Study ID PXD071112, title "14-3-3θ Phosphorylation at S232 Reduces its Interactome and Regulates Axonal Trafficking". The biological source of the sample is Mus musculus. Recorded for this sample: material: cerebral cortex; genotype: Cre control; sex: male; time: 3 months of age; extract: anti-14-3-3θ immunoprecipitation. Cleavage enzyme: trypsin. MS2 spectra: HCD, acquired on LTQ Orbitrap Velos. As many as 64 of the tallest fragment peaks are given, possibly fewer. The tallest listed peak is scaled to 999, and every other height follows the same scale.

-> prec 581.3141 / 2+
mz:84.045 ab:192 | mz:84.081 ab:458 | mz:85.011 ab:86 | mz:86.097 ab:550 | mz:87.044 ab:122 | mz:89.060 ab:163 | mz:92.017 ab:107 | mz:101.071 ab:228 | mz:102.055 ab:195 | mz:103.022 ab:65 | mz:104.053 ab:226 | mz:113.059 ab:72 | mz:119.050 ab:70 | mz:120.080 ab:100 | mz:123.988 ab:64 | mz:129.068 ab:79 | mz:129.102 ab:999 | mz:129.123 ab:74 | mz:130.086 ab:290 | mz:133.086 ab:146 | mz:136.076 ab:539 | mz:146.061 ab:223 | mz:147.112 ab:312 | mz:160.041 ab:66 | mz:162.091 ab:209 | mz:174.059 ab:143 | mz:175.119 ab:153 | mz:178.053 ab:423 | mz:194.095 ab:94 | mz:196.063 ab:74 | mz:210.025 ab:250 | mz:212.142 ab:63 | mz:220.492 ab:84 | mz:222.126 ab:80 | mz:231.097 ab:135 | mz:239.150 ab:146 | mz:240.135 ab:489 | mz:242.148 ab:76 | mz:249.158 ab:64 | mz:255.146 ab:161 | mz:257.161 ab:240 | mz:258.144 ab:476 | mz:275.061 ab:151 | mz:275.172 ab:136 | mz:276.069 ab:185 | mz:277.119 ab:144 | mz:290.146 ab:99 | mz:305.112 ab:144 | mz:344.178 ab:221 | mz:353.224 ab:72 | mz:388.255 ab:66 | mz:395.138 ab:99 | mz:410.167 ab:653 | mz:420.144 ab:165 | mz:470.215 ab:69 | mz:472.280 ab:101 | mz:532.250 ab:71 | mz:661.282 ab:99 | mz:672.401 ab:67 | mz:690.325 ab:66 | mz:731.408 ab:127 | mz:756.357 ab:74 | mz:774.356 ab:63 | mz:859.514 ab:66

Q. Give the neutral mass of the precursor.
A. Neutral mass: 1160.614 Da; formula: (m/z − 1.00728) × 2.

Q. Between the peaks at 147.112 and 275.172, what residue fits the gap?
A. The step is 128.060; glutamine (Q) has residue mass 128.059 and matches it.

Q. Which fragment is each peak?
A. 147.112 -> y1, 275.172 -> y2, 388.255 -> y3, 859.514 -> y7, 174.059 -> b1, 532.250 -> b4, 661.282 -> b5, 774.356 -> b6, 129.102 -> y1-H2O, 130.086 -> y1-NH3, 257.161 -> y2-H2O, 258.144 -> y2-NH3, 756.357 -> b6-H2O, 146.061 -> a1, 344.178 -> int TEL, 84.045 -> Imm-E-H2O, 84.081 -> Imm-K-NH3, 86.097 -> Imm-L/I, 101.071 -> Imm-Q, 102.055 -> Imm-E, 104.053 -> Imm-M

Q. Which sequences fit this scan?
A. [+26.0157]-M[+15.9949]EKTELIQK [90%]

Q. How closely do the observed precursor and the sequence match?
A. Theoretical m/z 581.3128; mass error +2.2 ppm.

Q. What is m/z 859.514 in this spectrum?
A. That's y7 at m/z 859.514, in other words the last 7 residues (KTELIQK), charge 1+.

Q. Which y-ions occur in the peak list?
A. y1, y2, y3 and y7.

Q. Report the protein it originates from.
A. 14-3-3 protein theta (Ywhaq, P68254), residues 1 to 9.